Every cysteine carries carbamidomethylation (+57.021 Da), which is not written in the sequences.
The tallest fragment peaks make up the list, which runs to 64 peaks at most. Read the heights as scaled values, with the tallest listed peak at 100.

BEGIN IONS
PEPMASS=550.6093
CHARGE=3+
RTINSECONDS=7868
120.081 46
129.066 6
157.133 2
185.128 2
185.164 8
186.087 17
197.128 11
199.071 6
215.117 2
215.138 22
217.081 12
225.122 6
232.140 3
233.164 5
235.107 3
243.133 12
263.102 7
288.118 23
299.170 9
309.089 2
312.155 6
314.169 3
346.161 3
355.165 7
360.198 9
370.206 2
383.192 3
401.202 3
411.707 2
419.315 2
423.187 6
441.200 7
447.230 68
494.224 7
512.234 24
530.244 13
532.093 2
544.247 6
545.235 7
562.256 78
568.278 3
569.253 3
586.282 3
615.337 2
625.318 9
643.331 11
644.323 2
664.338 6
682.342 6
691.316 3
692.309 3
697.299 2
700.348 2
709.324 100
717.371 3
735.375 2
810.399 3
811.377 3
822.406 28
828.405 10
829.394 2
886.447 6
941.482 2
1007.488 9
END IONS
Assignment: ELSEALGQIFDSQRG
Probability: 0.99
Protein match: Galectin-3-binding protein (LGALS3BP, Q08380) | Observed mass: 1648.806 Da
Peaks accounted for: y6 at 709.324, y5 at 562.256, y4 at 447.230, immonium F at 120.081, y7 at 822.406, b5-H2O at 512.234, int SEA at 288.118, a2 at 215.138, int GQ at 186.087, b5 at 530.244, b2 at 243.133, int SE at 217.081, b6 at 643.331, b8 at 828.405, b6-H2O at 625.318, y9 at 1007.488, y3 at 360.198, int LGQ at 299.170, int FD at 263.102, y5-NH3 at 545.235, b4-H2O at 441.200, y6^2 at 355.165, b3-H2O at 312.155, int SE-H2O at 199.071, y5-H2O at 544.247, b2-H2O at 225.122, b7-H2O at 682.342, int FD-CO at 235.107, y2 at 232.140, y6-H2O^2 at 346.161, b8-NH3 at 811.377, int LSEA at 401.202, int EAL at 314.169, y6-H2O at 691.316, b8-H2O at 810.399, a6 at 615.337, b7 at 700.348, int ALGQ at 370.206, b9 at 941.482, int AL at 185.128, int AL-CO at 157.133, y7^2 at 411.707

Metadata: Source species: Homo sapiens. Recorded for this sample: strain: OVCAR3; material: exosomes from cell culture; health: epithelial ovarian cancer; method: Q Exactive LC-MS/MS. Frag. method: HCD.